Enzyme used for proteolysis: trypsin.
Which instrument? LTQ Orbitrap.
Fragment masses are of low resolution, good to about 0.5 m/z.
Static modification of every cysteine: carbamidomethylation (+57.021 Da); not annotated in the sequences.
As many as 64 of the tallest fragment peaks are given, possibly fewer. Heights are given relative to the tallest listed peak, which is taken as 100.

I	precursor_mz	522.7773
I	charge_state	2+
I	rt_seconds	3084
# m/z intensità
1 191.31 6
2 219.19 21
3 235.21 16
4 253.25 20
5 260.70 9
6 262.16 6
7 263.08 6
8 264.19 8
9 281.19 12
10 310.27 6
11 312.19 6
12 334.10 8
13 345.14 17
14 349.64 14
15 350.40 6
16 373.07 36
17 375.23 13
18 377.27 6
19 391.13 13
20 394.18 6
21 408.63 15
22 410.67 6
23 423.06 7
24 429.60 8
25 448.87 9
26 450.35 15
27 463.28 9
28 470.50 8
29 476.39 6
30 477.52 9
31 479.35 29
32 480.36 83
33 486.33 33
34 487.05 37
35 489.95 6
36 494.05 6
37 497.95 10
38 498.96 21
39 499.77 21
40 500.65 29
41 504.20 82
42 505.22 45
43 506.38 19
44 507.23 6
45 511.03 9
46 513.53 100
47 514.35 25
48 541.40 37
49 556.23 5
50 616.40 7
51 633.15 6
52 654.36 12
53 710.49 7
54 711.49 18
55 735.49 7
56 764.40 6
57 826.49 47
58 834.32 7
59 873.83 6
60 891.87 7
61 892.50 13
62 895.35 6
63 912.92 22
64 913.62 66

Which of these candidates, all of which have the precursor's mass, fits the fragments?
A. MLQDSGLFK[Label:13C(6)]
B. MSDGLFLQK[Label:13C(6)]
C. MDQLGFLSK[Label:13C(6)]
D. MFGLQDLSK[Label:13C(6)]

B, which is MSDGLFLQK[Label:13C(6)].

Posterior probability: 99%
Marked peaks: b2 = 219.19, y2-17 = 264.19, y2 = 281.19, b3 = 334.10, b4-18 = 373.07, y3-17 = 377.27, b4 = 391.13, y3 = 394.18, b5-18 = 486.33, b5 = 504.20, precursor-18^2 = 513.53, y4 = 541.40, y5 = 654.36, y6 = 711.49, b7 = 764.40, y7 = 826.49, b8 = 892.50, y8 = 913.62